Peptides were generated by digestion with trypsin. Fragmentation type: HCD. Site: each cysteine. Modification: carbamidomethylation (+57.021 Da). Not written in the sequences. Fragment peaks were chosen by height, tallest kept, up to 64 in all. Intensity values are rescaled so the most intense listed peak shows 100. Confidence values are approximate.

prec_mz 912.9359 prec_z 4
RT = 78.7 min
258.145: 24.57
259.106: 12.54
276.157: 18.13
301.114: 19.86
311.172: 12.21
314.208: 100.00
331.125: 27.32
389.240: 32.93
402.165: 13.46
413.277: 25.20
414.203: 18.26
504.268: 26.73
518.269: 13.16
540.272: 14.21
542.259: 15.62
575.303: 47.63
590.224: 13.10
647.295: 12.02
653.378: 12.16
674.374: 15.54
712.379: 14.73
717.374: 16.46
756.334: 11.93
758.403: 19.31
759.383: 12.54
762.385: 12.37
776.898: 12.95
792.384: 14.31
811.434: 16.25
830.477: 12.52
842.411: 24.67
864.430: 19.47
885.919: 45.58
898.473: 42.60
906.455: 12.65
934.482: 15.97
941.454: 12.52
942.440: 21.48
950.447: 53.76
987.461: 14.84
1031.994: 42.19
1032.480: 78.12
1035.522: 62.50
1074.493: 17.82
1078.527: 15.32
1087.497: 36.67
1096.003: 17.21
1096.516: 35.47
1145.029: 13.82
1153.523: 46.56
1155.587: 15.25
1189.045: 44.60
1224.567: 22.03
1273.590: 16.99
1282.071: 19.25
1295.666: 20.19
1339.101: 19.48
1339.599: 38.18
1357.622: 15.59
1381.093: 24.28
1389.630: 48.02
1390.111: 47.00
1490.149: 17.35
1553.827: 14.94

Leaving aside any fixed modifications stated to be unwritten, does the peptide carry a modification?
No modification to report.

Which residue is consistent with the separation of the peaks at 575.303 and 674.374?
A residue mass of 99.068, that of valine (V), matches the observed gap of 99.071.

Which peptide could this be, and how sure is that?
TIVVSGNSLTNDAADQYESMEQFIHSHVADIEK
Estimated confidence: confident, 99%

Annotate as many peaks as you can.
[(314.208, "b3"), (1035.522, "y9"), (950.447, "y16^2+"), (1389.630, "y24^2+"), (575.303, "y5"), (1153.523, "y19^2+"), (885.919, "y15^2+"), (1189.045, "y20^2+"), (898.473, "y8"), (1031.994, "y17^2+"), (1339.599, "y23^2+ M+1"), (1087.497, "b30^3+"), (389.240, "y3"), (331.125, "int(TND)"), (504.268, "y4"), (413.277, "b4"), (842.411, "y14^2+"), (258.145, "y2-H2O"), (1381.093, "y24-NH3^2+"), (1224.567, "y21^2+"), (1295.666, "y11"), (301.114, "int(NDA)"), (1339.101, "y23^2+"), (758.403, "b8"), (1282.071, "y22^2+"), (276.157, "y2"), (1096.003, "y18^2+"), (811.434, "y7"), (674.374, "y6"), (712.379, "y12^2+"), (1145.029, "y19-NH3^2+"), (402.165, "int(TNDA)"), (518.269, "y9^2+"), (776.898, "y13^2+"), (259.106, "int(SGN)"), (941.454, "y16-H2O^2+")]

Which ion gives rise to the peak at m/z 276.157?
The ion at m/z 276.157 is y2, corresponding to the last 2 residues (EK), charge 1+.

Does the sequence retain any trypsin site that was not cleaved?
Zero.